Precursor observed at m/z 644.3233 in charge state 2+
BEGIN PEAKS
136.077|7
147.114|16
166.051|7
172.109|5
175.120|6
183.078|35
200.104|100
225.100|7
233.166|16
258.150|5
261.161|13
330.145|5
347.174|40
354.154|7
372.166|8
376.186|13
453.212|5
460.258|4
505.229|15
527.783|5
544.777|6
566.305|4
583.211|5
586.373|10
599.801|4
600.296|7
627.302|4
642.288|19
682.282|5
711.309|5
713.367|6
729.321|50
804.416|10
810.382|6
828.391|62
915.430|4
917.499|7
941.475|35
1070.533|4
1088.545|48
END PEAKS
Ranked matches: {"AQFIVSHEGGDK": "secure, 99%"}
Molecular formula: C56H86N16O19 | Calculated mass: 1286.6255 Da | Explained intensity: 84% | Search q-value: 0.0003 | Protein: Lipocalin/cytosolic fatty-acid binding domain-containing protein (A0A8R2R486) | Position in protein: 103-114 | Taxon: Bombyx mori
Assigned peaks:
m/z 200.10: b2
m/z 828.39: y8
m/z 729.32: y7
m/z 1088.55: y10
m/z 347.17: b3
m/z 941.48: y9
m/z 183.08: b2-NH3
m/z 642.29: y6
m/z 233.17: int(FI-CO)
m/z 147.11: y1
m/z 505.23: y5
m/z 376.19: y4
m/z 261.16: int(FI)
m/z 225.10: int(SH)
m/z 600.30: y11-NH3++
m/z 810.38: y8-H2O
m/z 544.78: y10++
m/z 172.11: a2
m/z 453.21: int(VSHE)
m/z 330.15: b3-NH3
m/z 711.31: y7-H2O
m/z 1070.53: y10-H2O
m/z 460.26: b4
m/z 599.80: y11-H2O++

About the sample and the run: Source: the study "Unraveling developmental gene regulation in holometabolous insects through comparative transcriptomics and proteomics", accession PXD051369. Taxonomy: Bombyx mori. Recorded for this sample: material: whole animal; time: egg, freshly laid (white); stage: egg. Protease used: trypsin. Instrument and fragmentation method: Orbitrap Exploris 480, HCD.